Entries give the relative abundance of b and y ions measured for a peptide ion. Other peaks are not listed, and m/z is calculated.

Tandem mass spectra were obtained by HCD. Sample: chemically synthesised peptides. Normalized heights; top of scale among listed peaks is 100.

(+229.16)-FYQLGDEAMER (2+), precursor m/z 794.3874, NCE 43
175.119|100 [y1]
304.162|13 [y2]
377.239|77 [b1]
435.202|9 [y3]
506.239|39 [y4]
540.302|42 [b2]
635.282|87 [y5]
668.361|59 [b3]
781.445|11 [b4]
807.330|15 [y7]
920.414|9 [y8]
953.493|44 [b6]
1082.536|18 [b7]
1211.536|8 [y10]

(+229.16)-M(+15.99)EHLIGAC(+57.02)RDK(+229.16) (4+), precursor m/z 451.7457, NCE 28
322.157|41 [b3++]
350.197|1 [y7+++]
376.276|4 [y1]
378.699|24 [b4++]
387.892|2 [y8+++]
433.578|5 [y9+++]
435.241|6 [b5++]
438.560|1 [b9+++]
439.739|3 [y5++]
463.752|2 [b6++]
468.250|80 [y6++]
476.902|1 [b10+++]
491.303|3 [y2]
499.271|1 [b7++]
506.248|4 [b2]
524.792|100 [y7++]
581.334|29 [y8++]
643.307|12 [b3]

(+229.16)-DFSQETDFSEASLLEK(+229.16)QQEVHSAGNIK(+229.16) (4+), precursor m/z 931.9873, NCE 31
345.197|13 [b1]
376.276|44 [y1]
478.280|56 [y7++]
489.360|16 [y2]
492.266|11 [b2]
527.814|16 [y8++]
579.298|13 [b3]
599.684|7 [y12+++]
603.403|16 [y3]
656.365|2 [y10++]
660.424|64 [y4]
680.393|4 [y14+++]
707.356|27 [b4]
718.088|4 [y15+++]
720.394|2 [y11++]
731.461|60 [y5]
747.099|4 [y16+++]
770.778|4 [y17+++]
818.493|100 [y6]
836.399|29 [b5]
842.802|2 [y19+++]
899.023|13 [y12++]
937.446|18 [b6]
955.552|51 [y7]
963.544|24 [y13++]
969.819|11 [b21+++]
998.829|7 [b22+++]
1020.086|29 [y14++]
1022.508|4 [b23+++]
1041.516|4 [b24+++]
1052.473|67 [b7]
1076.628|11 [y15++]
1120.144|20 [y16++]
1143.581|11 [b16++]
1155.663|16 [y17++]
1183.663|7 [y9]
1199.542|22 [b8]
1207.610|7 [b17++]
1220.184|7 [y18++]
1263.700|7 [y19++]
1271.639|4 [b18++]
1286.574|9 [b9]
1311.722|4 [y10]
1336.161|13 [b19++]
1385.695|13 [b20++]
1415.616|9 [b10]
1486.654|4 [b11]
1573.686|4 [b12]

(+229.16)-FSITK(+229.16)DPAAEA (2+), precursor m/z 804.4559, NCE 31
377.239|6 [b1]
458.225|4 [y5]
464.271|4 [b2]
518.334|5 [b5++]
575.847|100 [b6++]
577.355|3 [b3]
624.374|2 [b7++]
659.892|14 [b8++]
678.402|2 [b4]
695.411|13 [b9++]
759.932|18 [b10++]
1031.557|2 [y8]
1150.687|3 [b6]
1231.673|2 [y10]

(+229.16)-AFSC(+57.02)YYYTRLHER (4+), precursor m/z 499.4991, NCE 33
175.119|13 [y1]
301.207|14 [b1]
304.162|2 [y2]
379.865|3 [y8+++]
406.230|13 [y6++]
441.220|4 [y3]
448.276|26 [b2]
487.762|63 [y7++]
535.308|22 [b3]
554.305|4 [y4]
569.294|100 [y8++]
650.825|58 [y9++]
695.338|23 [b4]
730.841|11 [y10++]
774.357|1 [y11++]
858.402|7 [b5]

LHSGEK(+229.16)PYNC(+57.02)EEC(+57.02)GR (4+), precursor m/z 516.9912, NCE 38
175.119|18 [y1]
196.589|3 [y3++]
232.140|27 [y2]
251.150|100 [b2]
326.857|6 [b7+++]
338.182|10 [b3]
392.171|62 [y3]
405.647|6 [y6++]
441.256|96 [b6++]
472.569|3 [b10+++]
489.782|9 [b7++]
521.214|94 [y4]
524.246|8 [b5]
571.314|18 [b8++]
628.335|12 [b9++]
650.256|32 [y5]
810.287|17 [y6]
924.330|6 [y7]

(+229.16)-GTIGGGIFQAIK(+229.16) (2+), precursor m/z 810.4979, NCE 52
287.192|68 [b1]
376.276|45 [y1]
388.239|99 [b2]
489.360|14 [y2]
501.323|29 [b3]
558.345|29 [b4]
560.397|10 [y3]
615.366|45 [b5]
672.388|100 [b6]
688.456|2 [y4]
785.472|20 [b7]
932.540|10 [b8]
1060.599|2 [b9]

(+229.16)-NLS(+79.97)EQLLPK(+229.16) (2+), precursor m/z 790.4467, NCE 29
344.213|15 [b1]
376.276|11 [y1]
457.297|13 [b2]
473.328|100 [y2]
586.413|15 [y3]
699.497|9 [y4]
753.338|2 [b4]
827.555|6 [y5]
881.397|5 [b5]
956.598|9 [y6]
994.481|6 [b6]
1107.565|13 [b7]

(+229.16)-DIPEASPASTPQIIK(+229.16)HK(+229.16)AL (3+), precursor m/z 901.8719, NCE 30
132.102|3 [y1]
345.197|100 [b1]
458.281|95 [b2]
527.860|15 [y5++]
555.334|4 [b3]
560.397|16 [y3]
584.403|13 [y6++]
640.945|9 [y7++]
684.377|21 [b4]
697.456|29 [y4]
753.500|74 [y9++]
755.414|22 [b5]
804.024|13 [y10++]
842.446|40 [b6]
847.540|16 [y11++]
931.585|46 [y13++]
975.101|15 [y14++]
1004.080|19 [b15++]
1010.620|18 [y15++]
1054.714|20 [y5]
1072.609|10 [b16++]
1075.141|6 [y16++]
1097.568|6 [b9]
1123.667|87 [y17++]
1167.798|15 [y6]
1180.209|8 [y18++]
1198.615|14 [b10]
1505.993|16 [y9]

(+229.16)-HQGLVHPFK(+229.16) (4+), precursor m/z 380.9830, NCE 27
184.118|12 [b1++]
248.147|7 [b2++]
262.176|1 [y2++]
276.658|15 [b3++]
301.178|3 [b6+++]
310.702|100 [y3++]
333.200|20 [b4++]
367.229|34 [b1]
376.276|64 [y1]
379.232|13 [y4++]
382.734|9 [b5++]
385.568|2 [y8+++]
428.766|10 [y5++]
451.264|18 [b6++]
485.308|3 [y6++]
495.288|3 [b2]
513.819|16 [y7++]
523.344|66 [y2]
552.309|7 [b3]
577.848|2 [y8++]
620.397|38 [y3]
665.393|25 [b4]
764.462|38 [b5]

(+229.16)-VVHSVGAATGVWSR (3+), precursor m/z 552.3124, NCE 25
175.119|4 [y1]
262.151|3 [y2]
283.187|44 [b3++]
326.703|100 [b4++]
329.239|2 [b1]
353.188|2 [y6++]
376.237|36 [b5++]
404.748|66 [b6++]
428.307|14 [b2]
440.266|68 [b7++]
448.230|10 [y3]
475.785|46 [b8++]
502.270|2 [y10++]
526.309|15 [b9++]
547.299|8 [y4]
554.819|9 [b10++]
565.366|20 [b3]
604.320|29 [y5]
652.398|7 [b4]
705.368|30 [y6]
751.466|2 [b5]
776.405|22 [y7]
847.442|10 [y8]
904.464|51 [y9]
1003.532|7 [y10]
1090.564|3 [y11]